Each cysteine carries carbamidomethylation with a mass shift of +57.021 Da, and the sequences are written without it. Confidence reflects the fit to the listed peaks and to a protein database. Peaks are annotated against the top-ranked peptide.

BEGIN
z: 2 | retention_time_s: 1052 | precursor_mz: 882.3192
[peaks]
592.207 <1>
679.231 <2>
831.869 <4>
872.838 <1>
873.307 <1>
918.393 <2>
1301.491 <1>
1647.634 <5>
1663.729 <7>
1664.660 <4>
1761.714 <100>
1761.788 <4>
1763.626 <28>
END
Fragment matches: 918.393 is y(7); 592.207 is b(6); 679.231 is b(7); 873.307 is p-H2O++; 1763.626 is p
Top candidate: SECSGASS[+79.9663]PECEVER - tentative, 55%
Precursor neutral mass: 1762.624 Da

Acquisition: Sample species: Homo sapiens. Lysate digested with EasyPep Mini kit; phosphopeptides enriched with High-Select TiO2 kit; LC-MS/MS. Sample details: strain: HEK293T; material: cell lysate; extract: TiO2 phosphopeptide enrichment. Protein digestion was performed with trypsin.